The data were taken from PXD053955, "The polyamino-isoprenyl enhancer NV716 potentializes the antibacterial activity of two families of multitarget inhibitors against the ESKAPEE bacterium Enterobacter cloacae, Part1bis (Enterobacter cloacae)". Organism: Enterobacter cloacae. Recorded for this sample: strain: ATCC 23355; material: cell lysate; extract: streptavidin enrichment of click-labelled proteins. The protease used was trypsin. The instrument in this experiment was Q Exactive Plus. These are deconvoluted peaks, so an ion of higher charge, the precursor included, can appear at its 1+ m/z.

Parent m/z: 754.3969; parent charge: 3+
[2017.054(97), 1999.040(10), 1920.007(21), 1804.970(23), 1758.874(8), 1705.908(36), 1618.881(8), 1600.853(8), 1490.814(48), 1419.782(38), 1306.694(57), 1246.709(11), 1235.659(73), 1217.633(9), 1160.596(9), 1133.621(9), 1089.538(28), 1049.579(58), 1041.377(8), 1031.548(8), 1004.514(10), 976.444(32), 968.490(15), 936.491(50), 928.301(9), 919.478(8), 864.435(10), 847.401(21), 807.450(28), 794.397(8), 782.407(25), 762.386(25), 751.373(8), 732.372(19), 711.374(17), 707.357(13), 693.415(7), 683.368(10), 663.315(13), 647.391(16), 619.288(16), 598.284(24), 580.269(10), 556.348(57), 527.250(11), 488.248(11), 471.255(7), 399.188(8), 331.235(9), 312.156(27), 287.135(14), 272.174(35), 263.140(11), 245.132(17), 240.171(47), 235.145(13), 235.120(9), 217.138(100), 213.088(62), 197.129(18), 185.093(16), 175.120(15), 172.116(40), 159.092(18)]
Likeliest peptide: MIPDVSQALAWLENHPQALK (firm)
Mods: none
Elemental formula: C102H161N27O29S
Calculated monoisotopic mass: 2260.1674 Da
Share of listed intensity explained: 62%
Bond coverage: 14 of 19
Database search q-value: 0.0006
Measured neutral mass: 2260.169 Da
Order not shown by the fragments: M1-I2, N14-H15, P16-Q17, A18-K20
Explained peaks: W immonium = 159.092; internal-PD-CO = 185.093; internal-PD = 213.088; a2 = 217.138; internal-HP = 235.120; b2 = 245.132; internal-SQA = 287.135; internal-PDV = 312.156; y3 = 331.235; internal-PDVS = 399.188; internal-PDVSQ = 527.250; y5 = 556.348; internal-PDVSQA = 598.284; y7 = 807.450; y8 = 936.491; y9 = 1049.579; y10-H2O = 1217.633; y10 = 1235.659; y11 = 1306.694; y12 = 1419.782; y13 = 1490.814; y14-H2O = 1600.853; y14 = 1618.881; y15 = 1705.908; y16 = 1804.970; y17 = 1920.007; y18-H2O = 1999.040; y18 = 2017.054